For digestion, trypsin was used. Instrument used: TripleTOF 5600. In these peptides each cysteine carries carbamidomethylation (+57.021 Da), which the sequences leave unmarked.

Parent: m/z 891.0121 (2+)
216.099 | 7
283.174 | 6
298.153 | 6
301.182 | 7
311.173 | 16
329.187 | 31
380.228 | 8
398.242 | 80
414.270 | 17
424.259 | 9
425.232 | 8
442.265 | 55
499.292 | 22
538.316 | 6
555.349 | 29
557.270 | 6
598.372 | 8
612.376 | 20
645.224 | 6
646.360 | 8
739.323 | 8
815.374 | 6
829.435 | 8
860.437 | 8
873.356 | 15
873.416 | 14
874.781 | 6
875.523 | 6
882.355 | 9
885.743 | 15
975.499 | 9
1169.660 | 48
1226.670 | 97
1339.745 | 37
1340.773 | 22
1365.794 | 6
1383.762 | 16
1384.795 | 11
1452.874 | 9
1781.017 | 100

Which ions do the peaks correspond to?
301.182 [y3] | 398.242 [y4] | 646.360 [y6] | 860.437 [y8] | 1169.660 [y11] | 1226.670 [y12] | 1339.745 [y13] | 1452.874 [y14] | 329.187 [b3] | 442.265 [b4] | 555.349 [b5] | 612.376 [b6] | 1383.762 [b13] | 283.174 [y3-H2O] | 380.228 [y4-H2O] | 311.173 [b3-H2O] | 424.259 [b4-H2O] | 425.232 [b4-NH3] | 538.316 [b5-NH3] | 1365.794 [b13-H2O] | 414.270 [a4] | 1781.017 [precursor] | 216.099 [internal SQ]

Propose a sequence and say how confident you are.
{"ISQIIGPVLDVTFPPGK": 0.98}

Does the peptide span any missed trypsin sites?
None.

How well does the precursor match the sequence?
Theoretical m/z = 891.0140, thus error = -2.1 ppm.